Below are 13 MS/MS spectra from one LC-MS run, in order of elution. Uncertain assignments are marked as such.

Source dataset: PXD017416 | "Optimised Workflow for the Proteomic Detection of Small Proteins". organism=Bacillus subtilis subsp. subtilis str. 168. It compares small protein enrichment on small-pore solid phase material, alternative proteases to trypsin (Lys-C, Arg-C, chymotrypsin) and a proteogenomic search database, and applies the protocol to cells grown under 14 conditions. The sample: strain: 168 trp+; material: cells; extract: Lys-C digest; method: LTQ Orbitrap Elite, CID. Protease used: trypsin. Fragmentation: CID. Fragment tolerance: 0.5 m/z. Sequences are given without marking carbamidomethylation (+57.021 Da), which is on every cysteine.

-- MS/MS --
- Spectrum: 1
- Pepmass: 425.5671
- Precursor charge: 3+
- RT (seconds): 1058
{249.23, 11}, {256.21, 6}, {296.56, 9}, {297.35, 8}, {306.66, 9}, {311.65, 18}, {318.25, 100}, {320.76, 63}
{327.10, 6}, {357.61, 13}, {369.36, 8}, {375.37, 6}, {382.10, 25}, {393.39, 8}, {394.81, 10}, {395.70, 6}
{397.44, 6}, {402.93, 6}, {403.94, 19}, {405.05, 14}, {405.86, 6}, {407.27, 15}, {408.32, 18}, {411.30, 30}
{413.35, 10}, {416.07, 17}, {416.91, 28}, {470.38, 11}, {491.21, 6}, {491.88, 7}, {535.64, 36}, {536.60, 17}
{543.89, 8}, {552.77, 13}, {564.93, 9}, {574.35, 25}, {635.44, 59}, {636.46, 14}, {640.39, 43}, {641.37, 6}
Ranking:
  AVRSPEPYK[Carbamyl]GK [85%]
PTMs: carbamylation on K9; Theoretical neutral mass: 1273.6779 Da; Explained intensity: 46%; Backbone bonds with an ion: 7 of 10; Protein match: Large ribosomal subunit protein uL6 (rplF, P46898); Order not shown by the fragments: A1-V2, S4-P5, K9-G10
Fragment ions:
318.25	y5^2+
320.76	b6^2+
635.44	y5
640.39	b6
636.46	y5 iso1
552.77	y9^2+
564.93	b10^2+
369.36	b7^2+
375.37	y3
641.37	b6 iso1
256.21	b5^2+
327.10	b3

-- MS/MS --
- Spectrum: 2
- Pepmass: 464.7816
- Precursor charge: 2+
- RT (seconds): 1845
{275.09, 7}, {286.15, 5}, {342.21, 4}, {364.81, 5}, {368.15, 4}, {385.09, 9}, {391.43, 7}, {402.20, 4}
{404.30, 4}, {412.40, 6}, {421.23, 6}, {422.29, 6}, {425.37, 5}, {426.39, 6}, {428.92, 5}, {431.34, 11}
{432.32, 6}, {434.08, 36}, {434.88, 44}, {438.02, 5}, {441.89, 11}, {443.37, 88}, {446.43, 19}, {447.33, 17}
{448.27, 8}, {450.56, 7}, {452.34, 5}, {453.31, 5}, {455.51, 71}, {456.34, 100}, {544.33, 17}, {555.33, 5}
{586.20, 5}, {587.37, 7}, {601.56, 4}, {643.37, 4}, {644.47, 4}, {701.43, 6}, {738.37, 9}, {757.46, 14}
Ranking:
  [Carbamyl]-QNVLGVKK [85%]
PTMs: carbamylation on the N-terminus; Theoretical neutral mass: 927.5502 Da; Explained intensity: 25%; Backbone bonds with an ion: 6 of 7; Protein match: Putative competence-damage inducible protein (cinA, P46323); Order not shown by the fragments: none
Fragment ions:
455.51	precursor-18^2+
544.33	y5
757.46	y7
431.34	y4
385.09	b3
275.09	y2
286.15	b2
555.33	b5
643.37	y6
368.15	b3-17

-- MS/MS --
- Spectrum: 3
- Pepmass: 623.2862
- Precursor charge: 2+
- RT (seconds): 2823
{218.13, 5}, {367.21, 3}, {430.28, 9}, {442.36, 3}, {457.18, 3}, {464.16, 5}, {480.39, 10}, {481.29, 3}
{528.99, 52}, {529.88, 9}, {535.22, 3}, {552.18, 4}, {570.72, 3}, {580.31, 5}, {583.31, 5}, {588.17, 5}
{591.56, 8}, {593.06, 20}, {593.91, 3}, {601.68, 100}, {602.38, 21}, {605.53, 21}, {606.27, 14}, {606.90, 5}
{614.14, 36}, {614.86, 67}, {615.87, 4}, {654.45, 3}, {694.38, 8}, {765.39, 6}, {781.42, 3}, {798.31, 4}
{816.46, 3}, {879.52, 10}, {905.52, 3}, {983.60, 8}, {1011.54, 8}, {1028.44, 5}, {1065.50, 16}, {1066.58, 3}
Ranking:
  [Carbamyl]-HWNATYPDAK [90%]
PTMs: carbamylation on the N-terminus; Theoretical neutral mass: 1244.5574 Da; Explained intensity: 26%; Backbone bonds with an ion: 6 of 9; Protein match: Uncharacterized protein YusU (yusU, O32187); Order not shown by the fragments: T5-Y6, P7-D8, A9-K10
Fragment ions:
614.14	precursor-18^2+
1065.50	y9
879.52	y8
430.28	y4
1011.54	b8-17
694.38	y6
765.39	y7
218.13	y2
464.16	b3-17
1028.44	b8
798.31	b6-18
552.18	b4
535.22	b4-17
816.46	b6
367.21	b2
1066.58	y9 iso1

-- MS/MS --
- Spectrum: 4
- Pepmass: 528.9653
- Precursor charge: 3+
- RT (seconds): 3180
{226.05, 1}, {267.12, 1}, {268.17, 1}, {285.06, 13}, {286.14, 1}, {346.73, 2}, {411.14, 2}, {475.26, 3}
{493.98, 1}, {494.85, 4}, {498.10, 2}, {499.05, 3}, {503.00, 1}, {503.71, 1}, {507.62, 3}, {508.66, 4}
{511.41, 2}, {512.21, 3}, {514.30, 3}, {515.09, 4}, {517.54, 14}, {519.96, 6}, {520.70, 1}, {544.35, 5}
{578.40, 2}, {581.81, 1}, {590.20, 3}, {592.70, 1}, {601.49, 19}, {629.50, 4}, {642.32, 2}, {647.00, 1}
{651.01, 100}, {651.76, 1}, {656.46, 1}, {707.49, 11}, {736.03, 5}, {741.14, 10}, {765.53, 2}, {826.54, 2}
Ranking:
  NGIVNVRAK[Carbamyl]DLGTGK [80%]
Fragment ions:
651.01	y12^2+
601.49	y11^2+
285.06	b3
707.49	y13^2+
736.03	y14^2+
544.35	y10^2+
494.85	y9^2+
590.20	y6
475.26	y5
498.10	b5

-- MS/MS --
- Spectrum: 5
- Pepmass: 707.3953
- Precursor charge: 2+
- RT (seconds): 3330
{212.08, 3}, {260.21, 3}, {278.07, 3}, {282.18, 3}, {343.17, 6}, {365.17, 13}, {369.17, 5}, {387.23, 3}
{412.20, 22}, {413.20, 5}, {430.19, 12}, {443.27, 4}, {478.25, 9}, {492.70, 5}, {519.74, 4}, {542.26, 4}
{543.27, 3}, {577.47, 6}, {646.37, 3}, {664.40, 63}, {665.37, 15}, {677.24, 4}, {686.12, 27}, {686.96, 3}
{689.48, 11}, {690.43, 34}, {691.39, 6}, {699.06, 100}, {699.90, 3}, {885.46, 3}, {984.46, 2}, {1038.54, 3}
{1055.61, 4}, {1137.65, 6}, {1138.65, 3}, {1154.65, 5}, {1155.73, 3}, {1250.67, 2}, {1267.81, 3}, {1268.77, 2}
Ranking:
  [Carbamyl]-RNEVSQQVAVLK [70%]
Fragment ions:
412.20	y4-18
430.19	y4
1137.65	b10-17
1154.65	b10
413.20	y4-18 iso1
1055.61	b9
443.27	b3
542.26	b4
260.21	y2
1155.73	b10 iso1
885.46	b7
1138.65	b10-17 iso1
1038.54	b9-17
1267.81	b11
984.46	b8
1268.77	b11 iso1
1250.67	b11-17

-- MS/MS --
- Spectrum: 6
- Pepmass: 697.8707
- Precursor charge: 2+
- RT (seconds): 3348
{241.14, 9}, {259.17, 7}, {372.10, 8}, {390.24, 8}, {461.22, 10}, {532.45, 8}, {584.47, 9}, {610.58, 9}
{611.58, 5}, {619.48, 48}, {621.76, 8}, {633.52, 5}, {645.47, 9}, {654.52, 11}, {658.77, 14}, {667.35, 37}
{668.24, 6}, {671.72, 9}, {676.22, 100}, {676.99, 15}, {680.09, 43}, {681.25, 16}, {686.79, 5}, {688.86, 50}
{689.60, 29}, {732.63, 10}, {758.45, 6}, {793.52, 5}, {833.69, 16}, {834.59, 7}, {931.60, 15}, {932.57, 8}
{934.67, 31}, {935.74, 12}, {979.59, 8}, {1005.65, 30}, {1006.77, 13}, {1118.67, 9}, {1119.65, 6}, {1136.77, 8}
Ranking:
  [Carbamyl]-NTMATTLSGTVKK [80%]
Fragment ions:
688.86	precursor-18^2+
619.48	y6
934.67	y9
1005.65	y10
833.69	y8
1006.77	y10 iso1
935.74	y9 iso1
461.22	b4
732.63	y7
645.47	b6-18
1118.67	y11-18
610.58	y12-18^2+
241.14	b2-18
372.10	b3-18
390.24	b3
1136.77	y11
532.45	y5
834.59	y8 iso1
259.17	b2
758.45	b7-18

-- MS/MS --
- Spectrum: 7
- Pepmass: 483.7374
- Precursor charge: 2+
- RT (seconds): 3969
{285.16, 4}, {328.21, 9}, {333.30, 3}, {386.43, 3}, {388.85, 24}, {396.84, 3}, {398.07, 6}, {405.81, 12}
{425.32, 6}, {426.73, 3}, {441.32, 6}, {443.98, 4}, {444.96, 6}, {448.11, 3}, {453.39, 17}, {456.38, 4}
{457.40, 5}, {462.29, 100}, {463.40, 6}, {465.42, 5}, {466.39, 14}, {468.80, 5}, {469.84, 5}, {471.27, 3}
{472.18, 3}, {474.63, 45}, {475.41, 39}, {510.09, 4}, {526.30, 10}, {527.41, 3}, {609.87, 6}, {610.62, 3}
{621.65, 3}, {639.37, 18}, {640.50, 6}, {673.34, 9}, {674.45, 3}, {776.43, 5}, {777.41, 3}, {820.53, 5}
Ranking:
  [Carbamyl]-FHLTYDK [90%]
PTMs: carbamylation on the N-terminus; Theoretical neutral mass: 965.4607 Da; Explained intensity: 32%; Backbone bonds with an ion: 5 of 6; Protein match: SPbeta prophage-derived sublancin-168-processing and transport ATP-binding protein SunT (sunT, P68579); Order not shown by the fragments: Y5-D6
Fragment ions:
474.63	precursor-18^2+
388.85	y6^2+
639.37	y5
526.30	y4
328.21	b2
425.32	y3
640.50	y5 iso1
441.32	b3
820.53	b6
776.43	y6
527.41	y4 iso1

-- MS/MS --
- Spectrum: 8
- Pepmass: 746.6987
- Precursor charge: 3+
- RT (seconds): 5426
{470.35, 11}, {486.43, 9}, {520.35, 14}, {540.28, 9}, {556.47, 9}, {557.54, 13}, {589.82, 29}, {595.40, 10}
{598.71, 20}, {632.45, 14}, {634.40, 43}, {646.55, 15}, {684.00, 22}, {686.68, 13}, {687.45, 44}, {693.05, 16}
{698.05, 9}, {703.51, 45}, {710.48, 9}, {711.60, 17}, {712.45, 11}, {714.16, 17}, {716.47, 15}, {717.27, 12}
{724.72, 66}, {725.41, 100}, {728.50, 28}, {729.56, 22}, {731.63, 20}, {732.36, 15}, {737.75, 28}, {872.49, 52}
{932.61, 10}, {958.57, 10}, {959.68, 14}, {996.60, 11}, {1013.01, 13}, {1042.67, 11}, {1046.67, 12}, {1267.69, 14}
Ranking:
  [Carbamyl]-GYCSDITRTVAVGQPSDQLK [25%]
Fragment ions:
872.49	y8
703.51	b13-18^2+
687.45	y6
634.40	b11^2+
589.82	b10-18^2+
684.00	b12^2+
598.71	b10^2+
1267.69	b11
1046.67	b19^2+
1042.67	y10
996.60	b8
486.43	y9^2+ or y4-17

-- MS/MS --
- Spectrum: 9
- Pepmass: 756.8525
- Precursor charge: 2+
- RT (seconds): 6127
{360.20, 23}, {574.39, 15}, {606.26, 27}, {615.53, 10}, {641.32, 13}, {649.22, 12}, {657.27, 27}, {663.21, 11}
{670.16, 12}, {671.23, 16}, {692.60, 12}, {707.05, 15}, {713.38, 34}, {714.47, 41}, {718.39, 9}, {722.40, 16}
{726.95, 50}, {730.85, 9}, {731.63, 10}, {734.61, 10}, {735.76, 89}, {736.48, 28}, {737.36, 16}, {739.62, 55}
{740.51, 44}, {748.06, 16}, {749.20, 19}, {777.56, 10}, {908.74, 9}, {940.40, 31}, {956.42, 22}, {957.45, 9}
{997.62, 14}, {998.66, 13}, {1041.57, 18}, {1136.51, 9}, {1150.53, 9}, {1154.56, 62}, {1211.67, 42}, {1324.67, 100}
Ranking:
  [Carbamyl]-MNNIDQLYTETK [25%]
Fragment ions:
736.48	y6-18
360.20	y3-17
748.06	precursor-18^2+
737.36	y6-18 iso1
997.62	y8
641.32	y5
670.16	y11^2+
1136.51	b9

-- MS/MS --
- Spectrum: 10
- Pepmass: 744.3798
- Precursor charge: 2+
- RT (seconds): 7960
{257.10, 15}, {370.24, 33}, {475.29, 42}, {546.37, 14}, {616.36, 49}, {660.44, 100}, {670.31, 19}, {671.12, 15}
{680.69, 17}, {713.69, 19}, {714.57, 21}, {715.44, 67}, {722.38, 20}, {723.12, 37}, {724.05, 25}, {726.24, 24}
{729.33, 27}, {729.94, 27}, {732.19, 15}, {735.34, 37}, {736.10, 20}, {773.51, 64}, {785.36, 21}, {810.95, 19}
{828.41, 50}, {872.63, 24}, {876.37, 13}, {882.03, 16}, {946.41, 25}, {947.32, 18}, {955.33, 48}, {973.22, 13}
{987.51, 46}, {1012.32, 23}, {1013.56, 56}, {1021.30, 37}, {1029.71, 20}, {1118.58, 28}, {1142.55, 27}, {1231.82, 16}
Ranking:
  [Carbamyl]-GGVIMDVINAEQAK [90%]
PTMs: carbamylation on the N-terminus; Theoretical neutral mass: 1486.7450 Da; Explained intensity: 56%; Backbone bonds with an ion: 9 of 13; Protein match: Pyridoxal 5'-phosphate synthase subunit PdxS (pdxS, P37527); Order not shown by the fragments: G1-V3, Q12-K14
Fragment ions:
660.44	y6
715.44	b7
773.51	y7
1013.56	b10
828.41	b8
616.36	b6
987.51	y9
475.29	y4
735.34	precursor-18^2+
370.24	b4
1118.58	y10
1142.55	b11
872.63	y8
1231.82	y11
257.10	b3
546.37	y5

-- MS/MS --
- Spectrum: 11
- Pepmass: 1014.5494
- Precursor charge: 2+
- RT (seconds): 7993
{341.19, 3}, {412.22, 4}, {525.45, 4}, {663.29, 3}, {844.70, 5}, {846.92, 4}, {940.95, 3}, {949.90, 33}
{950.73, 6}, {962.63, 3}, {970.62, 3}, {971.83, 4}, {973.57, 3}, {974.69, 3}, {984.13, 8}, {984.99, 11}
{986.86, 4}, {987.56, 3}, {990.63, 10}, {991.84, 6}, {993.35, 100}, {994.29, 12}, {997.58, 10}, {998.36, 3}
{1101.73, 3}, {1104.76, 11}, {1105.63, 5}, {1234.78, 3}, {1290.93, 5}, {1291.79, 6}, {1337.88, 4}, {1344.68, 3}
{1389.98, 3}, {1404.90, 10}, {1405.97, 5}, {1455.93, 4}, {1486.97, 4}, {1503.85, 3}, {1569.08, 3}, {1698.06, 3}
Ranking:
  [Carbamyl]-SPIALVNSVNPYRIEGQK [40%]
Fragment ions:
949.90	y17^2+
1104.76	y9
990.63	y8
1404.90	y12
1105.63	y9 iso1
844.70	y15^2+
1405.97	y12 iso1
1290.93	y11
412.22	b4
1486.97	y13-17
525.45	b5
341.19	b3
973.57	y8-17
1503.85	y13

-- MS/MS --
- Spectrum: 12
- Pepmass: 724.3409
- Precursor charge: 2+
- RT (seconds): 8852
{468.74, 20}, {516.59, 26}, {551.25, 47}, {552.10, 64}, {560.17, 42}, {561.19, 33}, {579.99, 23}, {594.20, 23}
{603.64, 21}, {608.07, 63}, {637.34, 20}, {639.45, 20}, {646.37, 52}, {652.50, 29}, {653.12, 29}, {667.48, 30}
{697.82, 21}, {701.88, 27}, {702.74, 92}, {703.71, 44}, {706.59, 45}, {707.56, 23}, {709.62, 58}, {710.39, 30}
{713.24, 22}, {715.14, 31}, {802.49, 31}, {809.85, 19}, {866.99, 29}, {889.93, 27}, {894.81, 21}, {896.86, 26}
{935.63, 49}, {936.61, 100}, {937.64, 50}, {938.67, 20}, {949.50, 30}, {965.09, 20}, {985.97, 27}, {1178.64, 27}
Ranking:
  [Carbamyl]-IIDNFYTDFEK [35%]
Fragment ions:
646.37	b5
802.49	y6
715.14	precursor-18^2+
949.50	y7
1178.64	y9
639.45	y5

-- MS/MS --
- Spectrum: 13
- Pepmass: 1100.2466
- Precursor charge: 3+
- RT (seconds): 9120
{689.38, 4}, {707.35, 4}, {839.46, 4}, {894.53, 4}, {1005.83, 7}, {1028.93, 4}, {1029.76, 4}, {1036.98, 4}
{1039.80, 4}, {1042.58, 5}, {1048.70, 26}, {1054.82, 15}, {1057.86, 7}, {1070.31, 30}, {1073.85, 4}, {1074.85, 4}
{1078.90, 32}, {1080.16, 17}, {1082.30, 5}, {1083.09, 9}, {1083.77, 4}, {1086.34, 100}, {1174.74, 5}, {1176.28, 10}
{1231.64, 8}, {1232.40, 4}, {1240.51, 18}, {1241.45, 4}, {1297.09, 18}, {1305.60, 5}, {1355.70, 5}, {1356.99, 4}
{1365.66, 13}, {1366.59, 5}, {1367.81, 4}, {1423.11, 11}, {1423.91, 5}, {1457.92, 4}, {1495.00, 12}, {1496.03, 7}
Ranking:
  [Carbamyl]-LGAGLDHLELEGEQVTVGGGYSVVRLATSLSK [35%]
Fragment ions:
1070.31	b21^2+
1048.70	y31^3+
1297.09	y25^2+
1240.51	y24^2+
1054.82	y21^2+
1365.66	y26^2+
1495.00	y15
1423.11	y27^2+
1496.03	y15 iso1
707.35	b7
1073.85	y10